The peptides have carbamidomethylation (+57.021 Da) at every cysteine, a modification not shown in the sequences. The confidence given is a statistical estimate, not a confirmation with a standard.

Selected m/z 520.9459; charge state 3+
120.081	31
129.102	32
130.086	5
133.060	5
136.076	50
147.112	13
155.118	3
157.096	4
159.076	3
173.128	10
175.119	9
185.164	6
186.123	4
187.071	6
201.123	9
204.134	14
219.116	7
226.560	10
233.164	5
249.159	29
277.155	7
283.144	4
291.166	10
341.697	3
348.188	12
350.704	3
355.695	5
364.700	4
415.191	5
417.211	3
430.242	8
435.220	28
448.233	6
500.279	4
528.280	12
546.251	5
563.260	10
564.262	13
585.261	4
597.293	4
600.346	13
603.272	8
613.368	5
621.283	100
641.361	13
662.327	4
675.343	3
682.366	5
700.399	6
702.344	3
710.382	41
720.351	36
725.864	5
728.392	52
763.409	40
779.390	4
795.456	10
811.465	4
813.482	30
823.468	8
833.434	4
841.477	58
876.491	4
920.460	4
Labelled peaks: y1 = 147.112 | y2 = 204.134 | y3 = 291.166 | y4 = 348.188 | y5 = 435.220 | y6 = 564.262 | y7 = 621.283 | y8 = 720.351 | y9 = 833.434 | y10 = 920.460 | b3 = 415.191 | b4 = 528.280 | b5 = 641.361 | b6 = 728.392 | b6++ = 364.700 | b7 = 841.477 | y1-H2O = 129.102 | y1-NH3 = 130.086 | y2-H2O = 186.123 | y5-H2O = 417.211 | y6-H2O = 546.251 | y7-H2O = 603.272 | y8-H2O = 702.344 | b6-H2O = 710.382 | b6-H2O++ = 355.695 | b7-H2O = 823.468 | a4 = 500.279 | a5 = 613.368 | a6 = 700.399 | a7 = 813.482 | internal VG = 157.096 | internal GE-CO = 159.076 | internal LS-CO = 173.128 | internal GE = 187.071 | internal LS = 201.123
Potential peptides: {"EREILSLVGESGSGK": "99%"}
Mods: none
Error: +0.2 ppm
Share of listed intensity explained: 66%
Bond coverage: 12 of 14
Protein: ATPase component of various ABC-type transport systems with duplicated ATPase domain (Ferpe_0405, H9UAK2)
Protein positions: 45-59
Taxon: Fervidobacterium pennivorans
Observed mass: 1559.816 Da
Order not shown by the fragments: E1-E3
Apparently also in the isolation window: YIYGIGPTR, 2+, precursor 520.28. Ions: y1 = 175.119 | b2 = 277.155 | y4 = 430.242 | y6 = 600.346 | y7 = 763.409 | y8 = 876.491

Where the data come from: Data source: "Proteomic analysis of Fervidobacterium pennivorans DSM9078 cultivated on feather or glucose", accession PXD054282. The sample material stems from Fervidobacterium pennivorans DSM 9078. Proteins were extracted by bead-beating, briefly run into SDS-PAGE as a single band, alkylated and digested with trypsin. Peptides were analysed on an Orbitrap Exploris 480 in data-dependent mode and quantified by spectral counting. Protein digestion was performed with trypsin. Run on Orbitrap Exploris 480.